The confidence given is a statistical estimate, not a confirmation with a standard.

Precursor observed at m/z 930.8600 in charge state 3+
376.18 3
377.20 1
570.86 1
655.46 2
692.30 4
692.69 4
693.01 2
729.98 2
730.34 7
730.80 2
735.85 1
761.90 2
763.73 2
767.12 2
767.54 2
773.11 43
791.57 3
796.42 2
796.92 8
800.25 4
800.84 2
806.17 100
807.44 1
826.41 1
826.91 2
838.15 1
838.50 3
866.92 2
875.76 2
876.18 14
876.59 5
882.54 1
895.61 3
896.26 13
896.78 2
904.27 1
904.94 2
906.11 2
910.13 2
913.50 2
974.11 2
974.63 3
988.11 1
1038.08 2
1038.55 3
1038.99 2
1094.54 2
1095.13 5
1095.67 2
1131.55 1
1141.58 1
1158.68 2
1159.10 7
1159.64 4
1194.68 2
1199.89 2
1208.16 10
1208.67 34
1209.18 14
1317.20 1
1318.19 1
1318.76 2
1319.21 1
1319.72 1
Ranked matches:
* [+304.2071]-STGGTK[+304.2071]PATLETGHQIQVPLF | fairly high
PTMs: a TMTpro tag on the N-terminus and a TMTpro tag on K6 | Elemental formula: C113[13C]14H206N28[15N]4O37 | Monoisotopic mass: 2789.5573 Da | Precursor mass error: +0.3 ppm | Explained intensity: 60% | Cleavages seen: 7 of 20 | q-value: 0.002 | Source protein: Elongation factor P (efp, A0A291Q3W2) | Observed mass: 2789.558 Da | Cleavage: one end was not made by the enzyme | Order taken from the database: S1-L10, E11-T12, G13-Q15, P19-L20
Fragment matches: 376.18 is y3 | 377.20 is y3 iso1 | 761.90 is b10^2+ | 773.11 is b17^3+ | 806.17 is b18^3+ | 876.18 is b20^3+ | 896.26 is b13-H2O^2+ | 1038.08 is b15^2+ | 1038.55 is y9 | 1094.54 is b16^2+ | 1208.67 is b18^2+

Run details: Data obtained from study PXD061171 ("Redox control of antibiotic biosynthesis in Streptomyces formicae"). The sample material stems from Streptomyces formicae. Conditions of this sample: material: whole-cell biomass; medium: SFM agar; time: 5 days growth. The peptides come from proteins digested with trypsin. Spectra were acquired by CID fragmentation; the instrument was Orbitrap Eclipse. Fragment tolerance: 0.5 m/z.